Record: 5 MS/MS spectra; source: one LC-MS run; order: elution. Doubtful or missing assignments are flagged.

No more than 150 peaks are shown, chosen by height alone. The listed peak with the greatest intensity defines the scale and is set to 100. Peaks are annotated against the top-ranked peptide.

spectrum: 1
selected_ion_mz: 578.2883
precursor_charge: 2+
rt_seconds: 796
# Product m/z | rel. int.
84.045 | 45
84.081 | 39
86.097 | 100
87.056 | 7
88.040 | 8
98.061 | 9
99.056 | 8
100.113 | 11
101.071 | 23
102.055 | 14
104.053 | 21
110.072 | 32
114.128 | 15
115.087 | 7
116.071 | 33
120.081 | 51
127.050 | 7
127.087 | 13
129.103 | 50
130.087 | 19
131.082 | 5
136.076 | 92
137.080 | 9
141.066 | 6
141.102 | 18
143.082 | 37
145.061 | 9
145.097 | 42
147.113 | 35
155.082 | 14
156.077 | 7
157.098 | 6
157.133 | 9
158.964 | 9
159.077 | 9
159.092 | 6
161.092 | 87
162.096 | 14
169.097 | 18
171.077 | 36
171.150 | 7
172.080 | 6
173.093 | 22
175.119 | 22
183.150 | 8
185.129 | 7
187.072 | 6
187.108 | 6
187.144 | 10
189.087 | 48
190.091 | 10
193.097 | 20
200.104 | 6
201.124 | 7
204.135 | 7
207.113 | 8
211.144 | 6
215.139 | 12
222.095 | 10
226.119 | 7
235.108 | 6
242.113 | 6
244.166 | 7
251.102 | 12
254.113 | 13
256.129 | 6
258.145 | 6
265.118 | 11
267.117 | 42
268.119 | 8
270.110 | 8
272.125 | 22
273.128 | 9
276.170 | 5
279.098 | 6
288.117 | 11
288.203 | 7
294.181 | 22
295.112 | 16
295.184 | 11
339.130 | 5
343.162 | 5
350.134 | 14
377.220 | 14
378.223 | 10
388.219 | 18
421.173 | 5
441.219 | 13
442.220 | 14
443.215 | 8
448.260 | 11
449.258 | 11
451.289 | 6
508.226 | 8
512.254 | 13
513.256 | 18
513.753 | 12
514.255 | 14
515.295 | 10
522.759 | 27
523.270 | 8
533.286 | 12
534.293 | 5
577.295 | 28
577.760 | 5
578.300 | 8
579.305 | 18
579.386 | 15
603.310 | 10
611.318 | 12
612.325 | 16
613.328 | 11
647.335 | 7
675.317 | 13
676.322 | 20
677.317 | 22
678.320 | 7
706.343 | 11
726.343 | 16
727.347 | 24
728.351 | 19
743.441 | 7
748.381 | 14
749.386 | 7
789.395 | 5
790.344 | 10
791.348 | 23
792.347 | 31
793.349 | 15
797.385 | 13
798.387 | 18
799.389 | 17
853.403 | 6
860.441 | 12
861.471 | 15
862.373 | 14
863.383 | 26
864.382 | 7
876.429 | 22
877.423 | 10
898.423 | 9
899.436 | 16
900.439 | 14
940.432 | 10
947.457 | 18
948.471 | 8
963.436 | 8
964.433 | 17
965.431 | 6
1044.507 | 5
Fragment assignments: 147.113 -> y1 +K | 647.335 -> y6 | 748.381 -> y7 +T | 861.471 -> y8 +L | 295.112 -> b2 +MY | 129.103 -> y1-H2O | 130.087 -> y1-NH3 | 876.429 -> b8-H2O | 267.117 -> a2 | 84.045 -> imm(Q-NH3) | 84.081 -> imm(K-NH3) | 86.097 -> imm(L/I) | 88.040 -> imm(D) | 101.071 -> imm(Q) | 104.053 -> imm(M) | 136.076 -> imm(Y) | 137.080 -> imm(Y) isotope | 268.119 -> a2 isotope | 749.386 -> y7 isotope
Proposed peptide: MYLTGVQTDK, very weak
Measured neutral mass: 1154.562 Da

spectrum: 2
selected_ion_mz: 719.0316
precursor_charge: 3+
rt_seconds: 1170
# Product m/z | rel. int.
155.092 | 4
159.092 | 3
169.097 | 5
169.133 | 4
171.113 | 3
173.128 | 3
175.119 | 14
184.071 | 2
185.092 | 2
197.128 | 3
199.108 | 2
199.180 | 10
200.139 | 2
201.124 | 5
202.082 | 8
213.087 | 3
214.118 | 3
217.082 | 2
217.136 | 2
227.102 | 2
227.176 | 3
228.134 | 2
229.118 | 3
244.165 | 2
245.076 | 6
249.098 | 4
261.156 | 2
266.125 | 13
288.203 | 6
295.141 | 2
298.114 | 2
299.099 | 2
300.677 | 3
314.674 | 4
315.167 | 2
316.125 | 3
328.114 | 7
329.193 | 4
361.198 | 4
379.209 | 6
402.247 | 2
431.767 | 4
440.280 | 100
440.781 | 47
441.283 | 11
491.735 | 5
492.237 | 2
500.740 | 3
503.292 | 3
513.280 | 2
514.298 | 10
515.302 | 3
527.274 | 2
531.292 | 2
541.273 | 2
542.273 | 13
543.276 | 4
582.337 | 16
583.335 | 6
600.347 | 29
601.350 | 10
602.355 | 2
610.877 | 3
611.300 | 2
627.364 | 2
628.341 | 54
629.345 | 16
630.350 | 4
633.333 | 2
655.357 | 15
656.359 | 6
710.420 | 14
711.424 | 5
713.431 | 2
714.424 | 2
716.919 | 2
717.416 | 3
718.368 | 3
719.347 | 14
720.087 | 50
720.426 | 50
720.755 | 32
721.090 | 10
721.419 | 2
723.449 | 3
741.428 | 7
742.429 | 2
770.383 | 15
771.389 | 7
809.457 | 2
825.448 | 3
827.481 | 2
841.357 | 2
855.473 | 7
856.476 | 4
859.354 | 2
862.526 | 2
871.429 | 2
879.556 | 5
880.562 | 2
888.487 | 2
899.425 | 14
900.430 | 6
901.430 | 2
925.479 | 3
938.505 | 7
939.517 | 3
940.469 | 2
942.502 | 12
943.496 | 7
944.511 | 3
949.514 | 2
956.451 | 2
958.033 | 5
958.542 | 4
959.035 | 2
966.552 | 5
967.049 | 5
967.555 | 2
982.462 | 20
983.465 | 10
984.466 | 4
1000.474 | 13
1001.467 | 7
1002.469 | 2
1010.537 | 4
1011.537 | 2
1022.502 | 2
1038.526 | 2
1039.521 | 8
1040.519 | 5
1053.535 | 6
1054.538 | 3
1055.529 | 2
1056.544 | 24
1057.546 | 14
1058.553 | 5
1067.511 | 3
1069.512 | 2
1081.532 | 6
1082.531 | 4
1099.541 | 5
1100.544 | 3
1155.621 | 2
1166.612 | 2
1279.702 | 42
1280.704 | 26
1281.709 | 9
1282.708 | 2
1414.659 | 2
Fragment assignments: 175.119 -> y1 +R | 288.203 -> y2 +L | 402.247 -> y3 +N | 531.292 -> y4 +T(fo) | 628.341 -> y5 +P | 314.674 -> y5^2 | 741.428 -> y6 +I | 855.473 -> y7 +N | 942.502 -> y8 +S | 1056.544 -> y9 +N | 1155.621 -> y10 +V | 266.125 -> b2 +HQ | 379.209 -> b3 +L | 542.273 -> b4 +Y | 655.357 -> b5 +I | 770.383 -> b6 +D | 899.425 -> b7 +E | 1000.474 -> b8 +T | 500.740 -> b8^2 | 1099.541 -> b9 +V | 1414.659 -> b12 +NSN | 513.280 -> y4-H2O | 925.479 -> y8-NH3 | 1038.526 -> y9-H2O | 1039.521 -> y9-NH3 | 249.098 -> b2-NH3 | 361.198 -> b3-H2O | 982.462 -> b8-H2O | 491.735 -> b8-H2O^2 | 1081.532 -> b9-H2O | 541.273 -> b9-H2O^2 | 627.364 -> a5 | 871.429 -> a7 | 173.128 -> internal TV-CO | 184.071 -> internal NS-H2O | 199.108 -> internal PT(fo)-CO | 200.139 -> internal NI-CO | 201.124 -> internal TV | 202.082 -> internal NS | 214.118 -> internal VN | 217.082 -> internal DE-CO | 227.102 -> internal PT(fo) | 228.134 -> internal NI | 229.118 -> internal ID | 245.076 -> internal DE | 298.114 -> internal NSN-H2O | 315.167 -> internal TVN | 316.125 -> internal NSN | 492.237 -> b8-H2O^2 isotope | 543.276 -> b4 isotope | 629.345 -> y5 isotope | 630.350 -> y5 2nd isotope | 656.359 -> b5 isotope | 742.429 -> y6 isotope | 771.389 -> b6 isotope | 856.476 -> y7 isotope | 900.430 -> b7 isotope | 901.430 -> b7 2nd isotope | 983.465 -> b8-H2O isotope | 984.466 -> b8-H2O 2nd isotope | 1040.519 -> y9-NH3 isotope | 1057.546 -> y9 isotope | 1058.553 -> y9 2nd isotope | 1082.531 -> b9-H2O isotope | 1100.544 -> b9 isotope
Proposed peptide: HQLYIDETVNSNIPT(fo)NLR, moderate / HQLYIDETVNS(fo)NIPTNLR, very weak
These differ only in where the modification sits.
Measured neutral mass: 2154.073 Da

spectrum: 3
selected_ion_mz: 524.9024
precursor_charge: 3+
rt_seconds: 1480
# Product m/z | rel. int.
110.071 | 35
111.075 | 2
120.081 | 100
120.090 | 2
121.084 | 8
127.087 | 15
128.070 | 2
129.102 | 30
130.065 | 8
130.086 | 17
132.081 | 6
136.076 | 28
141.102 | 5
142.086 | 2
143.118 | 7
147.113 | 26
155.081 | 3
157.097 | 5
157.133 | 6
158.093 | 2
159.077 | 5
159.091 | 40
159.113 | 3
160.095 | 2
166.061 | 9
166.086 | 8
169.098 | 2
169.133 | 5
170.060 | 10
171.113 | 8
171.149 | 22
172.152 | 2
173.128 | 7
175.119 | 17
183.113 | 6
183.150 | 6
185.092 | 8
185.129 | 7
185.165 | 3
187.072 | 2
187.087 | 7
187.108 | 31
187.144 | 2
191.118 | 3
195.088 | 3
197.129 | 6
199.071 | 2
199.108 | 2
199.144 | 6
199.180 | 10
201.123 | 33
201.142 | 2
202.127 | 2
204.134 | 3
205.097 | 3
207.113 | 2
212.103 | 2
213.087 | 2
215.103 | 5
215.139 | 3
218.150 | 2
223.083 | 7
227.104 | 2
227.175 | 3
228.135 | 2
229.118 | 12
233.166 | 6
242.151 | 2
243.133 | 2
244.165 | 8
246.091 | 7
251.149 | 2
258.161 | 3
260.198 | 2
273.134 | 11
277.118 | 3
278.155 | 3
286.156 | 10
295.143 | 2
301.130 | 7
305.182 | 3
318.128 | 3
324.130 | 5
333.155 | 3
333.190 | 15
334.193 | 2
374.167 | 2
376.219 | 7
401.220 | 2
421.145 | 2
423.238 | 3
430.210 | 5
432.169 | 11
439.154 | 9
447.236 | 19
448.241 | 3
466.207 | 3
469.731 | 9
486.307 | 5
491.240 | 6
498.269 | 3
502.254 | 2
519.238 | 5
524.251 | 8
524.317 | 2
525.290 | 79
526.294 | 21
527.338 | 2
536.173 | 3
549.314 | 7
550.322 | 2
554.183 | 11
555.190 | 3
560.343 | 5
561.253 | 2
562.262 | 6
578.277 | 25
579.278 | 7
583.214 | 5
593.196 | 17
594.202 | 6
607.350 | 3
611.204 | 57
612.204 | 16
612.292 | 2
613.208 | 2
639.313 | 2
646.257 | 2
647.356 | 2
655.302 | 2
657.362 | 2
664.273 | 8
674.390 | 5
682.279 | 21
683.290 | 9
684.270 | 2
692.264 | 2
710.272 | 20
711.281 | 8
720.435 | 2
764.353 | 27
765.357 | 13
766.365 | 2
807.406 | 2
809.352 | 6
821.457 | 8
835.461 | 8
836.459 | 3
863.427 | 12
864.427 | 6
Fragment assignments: 147.113 -> y1 +K | 333.190 -> y2 +W | 447.236 -> y3 +N | 578.277 -> y4 +M | 764.353 -> y5 +W | 863.427 -> y6 +V | 166.061 -> b1 +(fo)-H | 223.083 -> b2 +G | 324.130 -> b3 +T | 439.154 -> b4 +D | 554.183 -> b5 +D | 611.204 -> b6 +G | 710.272 -> b7 +V | 129.102 -> y1-H2O | 130.086 -> y1-NH3 | 430.210 -> y3-NH3 | 561.253 -> y4-NH3 | 374.167 -> y5-NH3^2 | 421.145 -> b4-H2O | 536.173 -> b5-H2O | 593.196 -> b6-H2O | 692.264 -> b7-H2O | 195.088 -> a2 | 583.214 -> a6 | 682.279 -> a7 | 432.169 -> internal WMN | 110.071 -> imm(H) | 159.091 -> imm(W) | 111.075 -> imm(H) isotope | 160.095 -> imm(W) isotope | 334.193 -> y2 isotope | 448.241 -> y3 isotope | 555.190 -> b5 isotope | 579.278 -> y4 isotope | 594.202 -> b6-H2O isotope | 612.204 -> b6 isotope | 613.208 -> b6 2nd isotope | 711.281 -> b7 isotope | 765.357 -> y5 isotope | 766.365 -> y5 2nd isotope | 864.427 -> y6 isotope
Proposed peptide: (fo)-HGTDDGVVWMNWK, strong
Intensity explained: 39% | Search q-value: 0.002 | Measured neutral mass: 1571.685 Da

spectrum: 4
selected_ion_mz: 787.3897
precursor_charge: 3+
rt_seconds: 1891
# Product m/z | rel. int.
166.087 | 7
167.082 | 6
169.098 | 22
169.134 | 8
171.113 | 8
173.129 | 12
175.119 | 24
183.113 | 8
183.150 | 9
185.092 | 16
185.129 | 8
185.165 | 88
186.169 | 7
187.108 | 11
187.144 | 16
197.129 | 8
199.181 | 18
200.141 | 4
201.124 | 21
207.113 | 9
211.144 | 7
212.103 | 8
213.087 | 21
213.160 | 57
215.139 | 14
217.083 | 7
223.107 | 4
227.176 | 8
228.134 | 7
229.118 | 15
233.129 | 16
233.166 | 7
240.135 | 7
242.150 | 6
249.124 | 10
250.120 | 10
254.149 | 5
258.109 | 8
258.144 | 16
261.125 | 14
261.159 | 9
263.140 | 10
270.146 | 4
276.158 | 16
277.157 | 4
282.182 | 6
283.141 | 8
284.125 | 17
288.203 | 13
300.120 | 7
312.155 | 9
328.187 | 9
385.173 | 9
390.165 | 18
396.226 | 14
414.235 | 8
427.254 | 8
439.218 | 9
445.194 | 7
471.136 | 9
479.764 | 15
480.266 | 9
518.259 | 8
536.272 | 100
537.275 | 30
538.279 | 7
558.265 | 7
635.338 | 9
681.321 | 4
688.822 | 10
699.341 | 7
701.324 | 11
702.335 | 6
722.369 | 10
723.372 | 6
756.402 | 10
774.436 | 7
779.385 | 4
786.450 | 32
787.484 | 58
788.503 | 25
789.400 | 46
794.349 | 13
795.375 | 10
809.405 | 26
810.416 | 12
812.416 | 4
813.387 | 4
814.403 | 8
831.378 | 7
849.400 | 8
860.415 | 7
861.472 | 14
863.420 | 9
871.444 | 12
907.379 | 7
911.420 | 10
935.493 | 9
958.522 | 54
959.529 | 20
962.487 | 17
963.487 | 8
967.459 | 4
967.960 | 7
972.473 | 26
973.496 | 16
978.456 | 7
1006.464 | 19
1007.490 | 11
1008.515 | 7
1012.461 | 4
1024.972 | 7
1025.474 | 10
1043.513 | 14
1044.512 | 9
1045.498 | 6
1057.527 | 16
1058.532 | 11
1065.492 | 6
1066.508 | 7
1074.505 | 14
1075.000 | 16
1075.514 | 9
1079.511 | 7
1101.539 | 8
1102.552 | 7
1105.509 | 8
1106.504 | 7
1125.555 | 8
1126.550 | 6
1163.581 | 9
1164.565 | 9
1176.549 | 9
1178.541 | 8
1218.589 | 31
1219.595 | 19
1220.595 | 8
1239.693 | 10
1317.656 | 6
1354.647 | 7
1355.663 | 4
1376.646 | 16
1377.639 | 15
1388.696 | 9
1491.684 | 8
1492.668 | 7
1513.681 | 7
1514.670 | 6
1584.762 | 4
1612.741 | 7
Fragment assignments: 276.158 -> y2 +EK | 439.218 -> y3 +Y | 536.272 -> y4 +P | 635.338 -> y5 +V | 722.369 -> y6 +S | 809.405 -> y7 +S | 972.473 -> y8 +Y | 1043.513 -> y9 +A | 1376.646 -> y12 +PD(na)V | 688.822 -> y12^2 | 1491.684 -> y13 +D | 967.459 -> y17^2 | 1024.972 -> y18^2 +D | 1074.505 -> y19^2 +V | 213.160 -> b2 +LV | 427.254 -> b4 +VD | 756.402 -> b7 +LTD | 1218.589 -> b11 | 1317.656 -> b12 +V | 1388.696 -> b13 +A | 258.144 -> y2-H2O | 518.259 -> y4-H2O | 1025.474 -> y9-H2O | 1125.555 -> y10-NH3 | 794.349 -> y14-NH3^2 | 1065.492 -> y19-H2O^2 | 185.165 -> a2 | 328.187 -> internal VDL | 390.165 -> internal PYE | 445.194 -> internal DLTD | 186.169 -> a2 isotope | 537.275 -> y4 isotope | 538.279 -> y4 2nd isotope | 723.372 -> y6 isotope | 810.416 -> y7 isotope | 967.960 -> y17^2 isotope | 1044.512 -> y9 isotope | 1075.000 -> y19^2 isotope | 1126.550 -> y10-NH3 isotope | 1219.595 -> b11 isotope | 1220.595 -> b11 2nd isotope | 1377.639 -> y12 isotope
Proposed peptide: LVVDLTDIDPDVAYSSVPYEK, carrying a sodium ion in place of a proton (+21.982 Da) at an undetermined site, strong
Measured neutral mass: 2359.147 Da

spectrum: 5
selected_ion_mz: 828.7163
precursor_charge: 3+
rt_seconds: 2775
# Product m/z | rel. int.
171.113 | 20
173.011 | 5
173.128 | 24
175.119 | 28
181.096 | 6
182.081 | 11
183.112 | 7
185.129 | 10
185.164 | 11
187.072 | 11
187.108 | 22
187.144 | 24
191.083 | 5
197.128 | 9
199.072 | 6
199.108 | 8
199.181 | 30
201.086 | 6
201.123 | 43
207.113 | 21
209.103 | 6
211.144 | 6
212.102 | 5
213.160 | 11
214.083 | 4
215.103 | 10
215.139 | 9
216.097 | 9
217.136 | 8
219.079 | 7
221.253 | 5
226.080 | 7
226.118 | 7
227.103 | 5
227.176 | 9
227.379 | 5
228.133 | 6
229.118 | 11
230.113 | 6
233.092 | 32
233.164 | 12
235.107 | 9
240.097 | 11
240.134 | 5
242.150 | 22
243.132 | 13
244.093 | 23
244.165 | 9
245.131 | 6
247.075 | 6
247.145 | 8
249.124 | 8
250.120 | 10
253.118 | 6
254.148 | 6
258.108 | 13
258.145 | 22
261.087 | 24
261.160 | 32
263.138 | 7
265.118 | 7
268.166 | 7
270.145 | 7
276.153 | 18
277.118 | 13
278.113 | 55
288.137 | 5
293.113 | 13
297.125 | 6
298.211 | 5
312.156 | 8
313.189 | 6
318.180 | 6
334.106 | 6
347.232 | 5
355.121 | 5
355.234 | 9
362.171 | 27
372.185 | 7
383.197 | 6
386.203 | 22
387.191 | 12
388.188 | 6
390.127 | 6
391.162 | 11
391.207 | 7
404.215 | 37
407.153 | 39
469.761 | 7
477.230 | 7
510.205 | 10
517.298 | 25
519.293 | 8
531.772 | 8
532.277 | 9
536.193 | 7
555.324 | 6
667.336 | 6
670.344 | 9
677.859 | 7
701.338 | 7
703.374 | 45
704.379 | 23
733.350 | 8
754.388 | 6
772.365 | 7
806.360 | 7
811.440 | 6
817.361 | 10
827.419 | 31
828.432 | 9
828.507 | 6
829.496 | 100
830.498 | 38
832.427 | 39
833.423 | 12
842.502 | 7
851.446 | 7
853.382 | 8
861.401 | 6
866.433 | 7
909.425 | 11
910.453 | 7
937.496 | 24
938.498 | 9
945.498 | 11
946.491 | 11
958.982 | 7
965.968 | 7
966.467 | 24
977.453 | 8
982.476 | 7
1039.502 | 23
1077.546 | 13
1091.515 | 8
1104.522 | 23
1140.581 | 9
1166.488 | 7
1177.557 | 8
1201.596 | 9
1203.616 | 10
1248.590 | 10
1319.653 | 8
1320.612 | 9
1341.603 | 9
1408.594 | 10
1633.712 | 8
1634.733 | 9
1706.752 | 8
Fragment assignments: 276.153 -> y2 +EK | 404.215 -> y3 +Q | 517.298 -> y4 +I | 703.374 -> y5 +W | 832.427 -> y6 +E | 945.498 -> y7 +L | 1248.590 -> y10 +GDM | 1319.653 -> y11 +A | 1633.712 -> y13 +YE(na) | 817.361 -> y13^2 | 909.425 -> y15^2 +LA | 965.968 -> y16^2 +L | 1039.502 -> y17^2 +F | 278.113 -> b2 +YN | 407.153 -> b3 +E | 851.446 -> b7 | 1408.594 -> b12 | 258.145 -> y2-H2O | 386.203 -> y3-H2O | 387.191 -> y3-NH3 | 261.087 -> b2-NH3 | 390.127 -> b3-NH3 | 250.120 -> a2 | 244.093 -> internal AGD | 298.211 -> internal LLA | 391.162 -> internal NEF | 704.379 -> y5 isotope
Proposed peptide: YNEFLLAYEAGDMLEWIQEK + a sodium ion in place of a proton (+21.982 Da) (site open), strong
Measured neutral mass: 2483.127 Da

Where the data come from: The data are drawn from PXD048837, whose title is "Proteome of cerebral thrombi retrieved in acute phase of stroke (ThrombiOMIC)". Species of origin: Homo sapiens. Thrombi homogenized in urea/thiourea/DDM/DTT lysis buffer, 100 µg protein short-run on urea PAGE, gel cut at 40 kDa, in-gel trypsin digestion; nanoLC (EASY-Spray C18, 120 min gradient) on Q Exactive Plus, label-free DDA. The sample was digested using trypsin. Method used for fragmentation: HCD.